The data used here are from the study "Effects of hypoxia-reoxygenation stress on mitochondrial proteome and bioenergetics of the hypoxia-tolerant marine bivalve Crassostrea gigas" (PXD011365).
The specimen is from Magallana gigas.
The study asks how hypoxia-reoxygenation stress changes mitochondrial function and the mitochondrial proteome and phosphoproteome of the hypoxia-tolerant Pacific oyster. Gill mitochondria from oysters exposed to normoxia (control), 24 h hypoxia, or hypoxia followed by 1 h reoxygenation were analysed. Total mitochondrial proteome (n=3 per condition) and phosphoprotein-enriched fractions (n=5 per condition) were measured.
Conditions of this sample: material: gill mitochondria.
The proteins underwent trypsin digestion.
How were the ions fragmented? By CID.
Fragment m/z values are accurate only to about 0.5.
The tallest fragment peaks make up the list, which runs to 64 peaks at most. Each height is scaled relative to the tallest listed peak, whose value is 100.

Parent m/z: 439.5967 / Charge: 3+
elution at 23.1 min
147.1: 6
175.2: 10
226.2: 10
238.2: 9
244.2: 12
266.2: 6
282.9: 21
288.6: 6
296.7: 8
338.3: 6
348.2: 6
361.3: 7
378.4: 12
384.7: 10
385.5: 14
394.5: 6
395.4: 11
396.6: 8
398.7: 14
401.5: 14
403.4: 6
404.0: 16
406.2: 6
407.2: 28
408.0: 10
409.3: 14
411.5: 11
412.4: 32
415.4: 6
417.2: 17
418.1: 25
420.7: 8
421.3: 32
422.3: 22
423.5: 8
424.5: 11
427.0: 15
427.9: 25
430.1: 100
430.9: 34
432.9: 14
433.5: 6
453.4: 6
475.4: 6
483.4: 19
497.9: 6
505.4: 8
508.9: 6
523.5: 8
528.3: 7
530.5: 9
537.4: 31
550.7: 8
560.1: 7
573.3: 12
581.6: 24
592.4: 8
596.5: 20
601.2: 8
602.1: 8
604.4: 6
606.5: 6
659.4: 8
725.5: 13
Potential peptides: {"HQKVVEIAPAPK": "99%"}
Mods: none
Formula: C60H101N17O16
Calculated mass: 1315.7612 Da
Explained intensity: 23%
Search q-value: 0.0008
Order not fixed by the main ion series: H1-Q2, K3-V5, P9-A10
Fragment matches:
- 147.1: y1
- 244.2: y2
- 412.4: y4
- 483.4: y5
- 596.5: y6
- 725.5: y7
- 266.2: b2
- 592.4: b5
- 361.3: b6^2
- 418.1: b7^2
- 537.4: b10^2
- 226.2: y2-H2O
- 475.4: b4-H2O
- 238.2: a2 or b4-H2O^2